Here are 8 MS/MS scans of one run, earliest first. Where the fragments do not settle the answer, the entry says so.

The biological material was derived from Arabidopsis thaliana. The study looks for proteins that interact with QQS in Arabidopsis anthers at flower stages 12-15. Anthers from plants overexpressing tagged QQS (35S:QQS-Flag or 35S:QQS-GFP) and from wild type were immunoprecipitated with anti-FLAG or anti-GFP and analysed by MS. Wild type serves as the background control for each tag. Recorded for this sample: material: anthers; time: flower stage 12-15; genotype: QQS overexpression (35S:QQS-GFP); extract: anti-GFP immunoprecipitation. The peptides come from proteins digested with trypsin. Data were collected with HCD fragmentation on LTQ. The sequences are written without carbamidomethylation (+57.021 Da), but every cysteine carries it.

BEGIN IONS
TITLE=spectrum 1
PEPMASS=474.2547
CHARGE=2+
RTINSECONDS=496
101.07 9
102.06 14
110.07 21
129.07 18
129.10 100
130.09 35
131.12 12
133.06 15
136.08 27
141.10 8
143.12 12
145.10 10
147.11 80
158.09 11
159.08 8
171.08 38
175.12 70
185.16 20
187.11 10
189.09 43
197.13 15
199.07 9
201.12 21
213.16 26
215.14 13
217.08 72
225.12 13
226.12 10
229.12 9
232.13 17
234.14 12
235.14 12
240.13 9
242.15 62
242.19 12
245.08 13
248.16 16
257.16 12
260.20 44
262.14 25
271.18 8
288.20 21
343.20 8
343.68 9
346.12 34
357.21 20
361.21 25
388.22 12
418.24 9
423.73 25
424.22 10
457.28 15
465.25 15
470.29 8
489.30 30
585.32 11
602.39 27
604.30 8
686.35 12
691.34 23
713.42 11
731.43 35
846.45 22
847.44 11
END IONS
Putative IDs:
  TDEIKVDK, probability 99%
Chemical formula: C40H70N10O16
Mass error: -2.4 ppm
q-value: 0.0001
Annotation:
| m/z | ion |
|---|---|
| 102.06 | imm E |
| 129.10 | y1-H2O |
| 130.09 | y1-NH3 |
| 147.11 | y1 |
| 189.09 | a2 |
| 199.07 | b2-H2O |
| 217.08 | b2 |
| 262.14 | y2 |
| 343.20 | y3-H2O |
| 346.12 | b3 |
| 357.21 | y6-H2O++ |
| 361.21 | y3 |
| 423.73 | y7++ |
| 465.25 | precursor-H2O++ |
| 470.29 | int. EIKV |
| 489.30 | y4 |
| 602.39 | y5 |
| 713.42 | y6-H2O |
| 731.43 | y6 |
| 846.45 | y7 |

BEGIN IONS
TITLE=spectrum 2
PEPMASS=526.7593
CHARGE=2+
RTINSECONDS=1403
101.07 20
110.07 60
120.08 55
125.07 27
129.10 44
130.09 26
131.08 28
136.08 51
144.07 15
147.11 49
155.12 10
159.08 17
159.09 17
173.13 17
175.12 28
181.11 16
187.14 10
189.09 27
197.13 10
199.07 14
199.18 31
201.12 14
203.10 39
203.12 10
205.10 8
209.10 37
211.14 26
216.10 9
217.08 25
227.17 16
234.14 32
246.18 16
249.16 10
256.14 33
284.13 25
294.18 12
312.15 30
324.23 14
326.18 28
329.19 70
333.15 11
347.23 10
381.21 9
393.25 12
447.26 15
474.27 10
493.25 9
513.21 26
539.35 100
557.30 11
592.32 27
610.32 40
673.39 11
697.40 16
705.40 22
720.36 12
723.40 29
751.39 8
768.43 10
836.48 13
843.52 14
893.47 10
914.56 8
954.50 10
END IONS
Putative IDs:
  FGQYLDPGR, probability 98%
Chemical formula: C48H69N13O14
Mass error: -4.4 ppm
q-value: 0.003
Annotation:
| m/z | ion |
|---|---|
| 101.07 | imm Q |
| 120.08 | imm F |
| 136.08 | imm Y |
| 175.12 | y1 |
| 205.10 | b2 |
| 329.19 | y3 |
| 333.15 | b3 |
| 557.30 | y5 |
| 720.36 | y6 |
Probable co-eluting peptide: HAGINVLISK (2+), giving y1 147.11, b2 209.10, y2 234.14, y3 347.23, b5 493.25, b6 592.32, b7 705.40, y8 843.52, y9 914.56

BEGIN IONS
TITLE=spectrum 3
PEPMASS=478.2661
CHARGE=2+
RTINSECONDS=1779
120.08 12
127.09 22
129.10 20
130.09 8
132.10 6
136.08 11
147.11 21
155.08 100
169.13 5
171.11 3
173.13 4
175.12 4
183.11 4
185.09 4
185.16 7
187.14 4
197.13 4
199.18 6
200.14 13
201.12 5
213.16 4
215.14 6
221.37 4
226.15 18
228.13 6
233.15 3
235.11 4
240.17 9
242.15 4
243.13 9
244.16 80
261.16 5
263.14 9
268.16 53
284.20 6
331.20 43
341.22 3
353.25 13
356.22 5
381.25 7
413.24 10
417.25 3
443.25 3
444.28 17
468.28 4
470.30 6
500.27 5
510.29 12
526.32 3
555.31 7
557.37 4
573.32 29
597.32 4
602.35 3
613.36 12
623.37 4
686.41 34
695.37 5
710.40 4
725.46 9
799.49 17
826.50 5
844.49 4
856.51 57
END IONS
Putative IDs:
  LFSAYLNK, probability 55%
Annotation:
| m/z | ion |
|---|---|
| 120.08 | imm F |
| 129.10 | y1-H2O |
| 130.09 | y1-NH3 |
| 136.08 | imm Y |
| 147.11 | y1 |
| 261.16 | b2 |
| 695.37 | b6 |

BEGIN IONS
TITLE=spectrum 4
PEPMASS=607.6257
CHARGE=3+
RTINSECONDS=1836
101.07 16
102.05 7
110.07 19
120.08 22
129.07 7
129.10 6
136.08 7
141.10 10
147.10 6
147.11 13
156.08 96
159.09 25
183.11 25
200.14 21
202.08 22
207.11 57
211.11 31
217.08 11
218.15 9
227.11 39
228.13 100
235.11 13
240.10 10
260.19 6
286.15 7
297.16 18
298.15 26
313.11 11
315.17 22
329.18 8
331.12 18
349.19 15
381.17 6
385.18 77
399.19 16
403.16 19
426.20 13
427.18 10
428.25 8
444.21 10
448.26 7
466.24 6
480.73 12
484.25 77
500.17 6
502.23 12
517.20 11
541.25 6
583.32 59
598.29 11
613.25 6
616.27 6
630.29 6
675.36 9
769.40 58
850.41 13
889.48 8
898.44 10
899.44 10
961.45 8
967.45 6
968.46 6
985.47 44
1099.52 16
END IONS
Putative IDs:
  EQATNDCITILHSYR, probability 60%
Annotation:
| m/z | ion |
|---|---|
| 101.07 | imm Q |
| 102.05 | a1 |
| 110.07 | imm H |
| 136.08 | imm Y |
| 240.10 | b2-H2O |
| 329.18 | y5-H2O++ |
| 675.36 | y5 |
| 889.48 | y7 |

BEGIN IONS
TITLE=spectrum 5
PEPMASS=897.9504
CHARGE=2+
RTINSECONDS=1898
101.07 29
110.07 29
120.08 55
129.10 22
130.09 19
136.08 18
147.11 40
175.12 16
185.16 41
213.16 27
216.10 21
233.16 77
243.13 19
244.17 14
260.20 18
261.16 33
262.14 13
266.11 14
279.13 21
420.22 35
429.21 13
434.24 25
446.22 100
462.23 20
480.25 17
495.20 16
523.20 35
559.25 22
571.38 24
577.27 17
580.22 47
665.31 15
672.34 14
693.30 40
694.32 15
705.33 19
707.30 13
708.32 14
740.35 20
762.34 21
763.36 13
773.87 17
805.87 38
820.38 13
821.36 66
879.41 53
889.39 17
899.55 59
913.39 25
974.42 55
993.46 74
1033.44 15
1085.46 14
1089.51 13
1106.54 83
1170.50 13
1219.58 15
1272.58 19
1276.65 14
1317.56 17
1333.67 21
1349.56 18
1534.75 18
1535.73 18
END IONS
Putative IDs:
  FISNGGILNGESSVSASR, probability 90%
Chemical formula: C75H123N23O28
Mass error: -2.5 ppm
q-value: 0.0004
Annotation:
| m/z | ion |
|---|---|
| 120.08 | imm F |
| 175.12 | y1 |
| 233.16 | a2 |
| 261.16 | b2 |
| 420.22 | y4 |
| 434.24 | a4 |
| 462.23 | b4 |
| 559.25 | b6-NH3 |
| 672.34 | b7-NH3 |
| 879.41 | y9 |
| 993.46 | y10 |
| 1089.51 | y11-NH3 |
| 1106.54 | y11 |
| 1276.65 | y13 |
| 1333.67 | y14 |
| 1534.75 | y16 |

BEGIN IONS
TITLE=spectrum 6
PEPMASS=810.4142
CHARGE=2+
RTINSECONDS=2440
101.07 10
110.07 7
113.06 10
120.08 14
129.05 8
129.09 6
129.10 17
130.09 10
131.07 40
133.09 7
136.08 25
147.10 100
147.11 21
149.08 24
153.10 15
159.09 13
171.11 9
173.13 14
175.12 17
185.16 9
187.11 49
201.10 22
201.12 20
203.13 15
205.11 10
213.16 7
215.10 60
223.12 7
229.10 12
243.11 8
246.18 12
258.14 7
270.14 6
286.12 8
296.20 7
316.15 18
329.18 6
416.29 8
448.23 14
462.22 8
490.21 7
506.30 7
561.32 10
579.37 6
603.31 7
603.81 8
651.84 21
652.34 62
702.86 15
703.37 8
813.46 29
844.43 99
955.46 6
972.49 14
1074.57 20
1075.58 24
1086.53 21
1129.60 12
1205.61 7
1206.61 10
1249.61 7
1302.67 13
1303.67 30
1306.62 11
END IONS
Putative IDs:
  LSLGYNQPGEICIR, probability 99%
Chemical formula: C70H114N20O22S
Mass error: +0.1 ppm
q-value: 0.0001
Annotation:
| m/z | ion |
|---|---|
| 101.07 | imm Q |
| 136.08 | imm Y |
| 173.13 | a2 |
| 175.12 | y1 |
| 201.12 | b2 |
| 258.14 | int. SLG |
| 296.20 | b3-H2O |
| 448.23 | y3 |
| 561.32 | y4 |
| 844.43 | y7 |
| 955.46 | y8-NH3 |
| 972.49 | y8 |
| 1086.53 | y9 |
| 1249.61 | y10 |
| 1306.62 | y11 |

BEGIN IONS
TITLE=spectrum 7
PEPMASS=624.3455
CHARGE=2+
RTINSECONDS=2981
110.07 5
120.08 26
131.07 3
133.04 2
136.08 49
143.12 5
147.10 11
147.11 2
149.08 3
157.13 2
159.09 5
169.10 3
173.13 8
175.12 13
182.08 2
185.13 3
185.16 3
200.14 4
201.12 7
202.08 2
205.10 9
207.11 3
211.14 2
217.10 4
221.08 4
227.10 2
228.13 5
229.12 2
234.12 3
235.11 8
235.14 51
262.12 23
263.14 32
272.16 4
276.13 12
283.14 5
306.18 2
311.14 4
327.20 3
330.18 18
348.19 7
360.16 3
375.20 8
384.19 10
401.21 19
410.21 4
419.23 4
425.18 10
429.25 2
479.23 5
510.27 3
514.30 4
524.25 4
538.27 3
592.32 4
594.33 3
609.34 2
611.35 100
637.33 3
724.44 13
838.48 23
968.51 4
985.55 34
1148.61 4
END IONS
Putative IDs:
  VYFNLPLPER, probability 99%
Chemical formula: C60H90N14O15
Mass error: +4.4 ppm
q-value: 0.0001
Annotation:
| m/z | ion |
|---|---|
| 120.08 | imm F |
| 136.08 | imm Y |
| 175.12 | y1 |
| 200.14 | int. NL-CO |
| 211.14 | int. LP |
| 227.10 | int. PE |
| 228.13 | int. NL |
| 234.12 | int. FN-CO |
| 235.14 | a2 |
| 262.12 | int. FN |
| 263.14 | b2 |
| 283.14 | int. YF-CO |
| 306.18 | y5++ |
| 311.14 | int. YF |
| 375.20 | int. FNL |
| 384.19 | y3-NH3 |
| 401.21 | y3 |
| 410.21 | b3 |
| 425.18 | int. YFN |
| 514.30 | y4 |
| 524.25 | b4 |
| 538.27 | int. YFNL |
| 594.33 | y5-NH3 |
| 609.34 | a5 |
| 611.35 | y5 |
| 637.33 | b5 |
| 724.44 | y6 |
| 838.48 | y7 |
| 968.51 | y8-NH3 |
| 985.55 | y8 |
| 1148.61 | y9 |

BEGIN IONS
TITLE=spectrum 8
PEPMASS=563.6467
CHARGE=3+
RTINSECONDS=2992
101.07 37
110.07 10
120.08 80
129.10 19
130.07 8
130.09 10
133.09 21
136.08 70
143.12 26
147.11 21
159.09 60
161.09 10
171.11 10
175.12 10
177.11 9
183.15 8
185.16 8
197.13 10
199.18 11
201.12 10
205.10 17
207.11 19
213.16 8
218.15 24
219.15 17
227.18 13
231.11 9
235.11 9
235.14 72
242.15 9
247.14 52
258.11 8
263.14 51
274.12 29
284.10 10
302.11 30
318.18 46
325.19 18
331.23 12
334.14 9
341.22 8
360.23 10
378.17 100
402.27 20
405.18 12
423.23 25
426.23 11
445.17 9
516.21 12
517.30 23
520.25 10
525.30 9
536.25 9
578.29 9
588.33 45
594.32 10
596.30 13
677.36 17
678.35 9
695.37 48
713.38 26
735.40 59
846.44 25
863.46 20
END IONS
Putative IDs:
  VPINTSTIQFADALAK, probability 99%
Chemical formula: C76H125N19O24
Mass error: +2.2 ppm
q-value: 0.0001
Annotation:
| m/z | ion |
|---|---|
| 101.07 | imm Q |
| 120.08 | imm F |
| 129.10 | y1-H2O |
| 130.09 | y1-NH3 |
| 147.11 | y1 |
| 197.13 | b2 |
| 201.12 | y2-NH3 |
| 218.15 | y2 |
| 258.11 | int. ADA |
| 325.19 | int. PIN |
| 331.23 | y3 |
| 334.14 | int. FAD |
| 402.27 | y4 |
| 405.18 | int. FADA |
| 423.23 | y8-H2O++ |
| 426.23 | int. PINT |
| 517.30 | y5 |
| 525.30 | b5 |
| 588.33 | y6 |
| 594.32 | b6-H2O |
| 695.37 | b7-H2O |
| 713.38 | b7 |
| 735.40 | y7 |
| 846.44 | y8-NH3 |
| 863.46 | y8 |